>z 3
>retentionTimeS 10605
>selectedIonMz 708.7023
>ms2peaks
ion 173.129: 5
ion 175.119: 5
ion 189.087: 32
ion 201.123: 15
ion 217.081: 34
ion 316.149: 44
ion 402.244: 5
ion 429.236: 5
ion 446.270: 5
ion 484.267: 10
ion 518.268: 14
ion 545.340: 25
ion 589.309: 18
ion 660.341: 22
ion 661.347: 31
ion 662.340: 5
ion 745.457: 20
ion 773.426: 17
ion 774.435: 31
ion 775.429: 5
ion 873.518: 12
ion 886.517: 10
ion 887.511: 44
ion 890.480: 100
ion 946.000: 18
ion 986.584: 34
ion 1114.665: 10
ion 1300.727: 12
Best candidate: SEQPSSAHWQLQSIVTGLR (99%)
PTMs: none; Formula: C92H146N28O30; Mass error: +4.3 ppm; Matched intensity: 52%; Bonds covered: 10 of 18; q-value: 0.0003; Source protein: serine O-acetyltransferase (PP_0228, Q88RA5); Species: Pseudomonas putida; Measured neutral mass: 2123.085 Da; Residues the ladder does not order: S1-E2, P4-H8, S13-I14, T16-L18
Fragment matches: y1 (175.119) | a2 (189.087) | b2 (217.081) | y4 (446.270) | y5 (545.340) | y7 (745.457) | y8 (873.518) | y16^2 (890.480) | y17-17^2 (946.000) | y9 (986.584) | y10 (1114.665) | y11 (1300.727)
Another precursor seems to contribute: SLDIVILAAGQGTR, charge 2, m/z 707.41; its peaks: b2 (201.123) | b3 (316.149) | b4 (429.236) | y5 (518.268) | y6 (589.309) | y7 (660.341) | y8 (773.426)

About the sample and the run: Sampled organism(s): Pseudomonas putida KT2440. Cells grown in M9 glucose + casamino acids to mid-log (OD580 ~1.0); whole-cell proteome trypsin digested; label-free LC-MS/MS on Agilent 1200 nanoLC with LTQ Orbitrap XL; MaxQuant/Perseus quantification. Conditions of this sample: strain: PaW85 (KT2440 isogenic); material: whole cells; genotype: rluA deletion; medium: M9 glucose + casamino acids; time: mid-log phase. The peptides result from digestion with trypsin. The experiment used LTQ Orbitrap XL as its mass spectrometer.